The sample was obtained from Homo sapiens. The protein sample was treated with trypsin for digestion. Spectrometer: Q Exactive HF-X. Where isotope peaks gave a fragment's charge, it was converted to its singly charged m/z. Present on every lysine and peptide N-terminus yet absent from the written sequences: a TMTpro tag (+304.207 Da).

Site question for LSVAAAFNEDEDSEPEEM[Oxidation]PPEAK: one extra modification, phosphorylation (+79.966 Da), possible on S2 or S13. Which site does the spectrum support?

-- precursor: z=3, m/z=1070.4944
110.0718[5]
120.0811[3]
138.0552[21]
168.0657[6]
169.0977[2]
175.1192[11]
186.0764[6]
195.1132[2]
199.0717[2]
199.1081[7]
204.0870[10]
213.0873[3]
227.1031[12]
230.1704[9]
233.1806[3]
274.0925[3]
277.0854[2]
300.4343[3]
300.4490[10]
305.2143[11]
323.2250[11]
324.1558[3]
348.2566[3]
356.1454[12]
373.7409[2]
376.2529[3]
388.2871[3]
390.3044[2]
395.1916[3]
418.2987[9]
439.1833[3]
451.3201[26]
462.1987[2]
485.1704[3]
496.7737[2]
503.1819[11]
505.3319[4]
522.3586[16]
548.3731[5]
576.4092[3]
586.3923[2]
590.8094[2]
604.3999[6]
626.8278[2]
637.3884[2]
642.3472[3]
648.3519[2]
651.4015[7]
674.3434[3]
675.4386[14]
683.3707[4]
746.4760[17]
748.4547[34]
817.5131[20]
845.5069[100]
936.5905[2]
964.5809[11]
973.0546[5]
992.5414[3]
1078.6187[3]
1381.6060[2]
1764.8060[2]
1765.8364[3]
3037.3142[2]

LSVAAAFNEDEDS[Phospho]EPEEM[Oxidation]PPEAK, modified at S13. The ion evidence from b4 at 675.4386, b5 at 746.4760 and b6 at 817.5131 matches a modified S13 and not a modification on S2.

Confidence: 99%
Assignments:
Imm-F: 120.0811
internal PP: 195.1132
internal EP-CO: 199.1081
internal EP: 227.1031
internal EM[Oxidation]: 277.0854
tag ion: 305.2143
internal PPE: 324.1558
internal EPE: 356.1454
a1: 390.3044
internal PPEA: 395.1916
b1: 418.2987
y1: 451.3201
internal AFNE: 462.1987
y6²⁺: 496.7737
internal PEEM[Oxidation]: 503.1819
b2: 505.3319
y2: 522.3586
a3: 576.4092
b3-H2O: 586.3923
b3: 604.3999
y9-CH4SO²⁺: 642.3472
y3: 651.4015
y9²⁺: 674.3434
b4: 675.4386
b5: 746.4760
y4: 748.4547
b6: 817.5131
y5: 845.5069
a7: 936.5905
b7: 964.5809
y6: 992.5414
b8: 1078.6187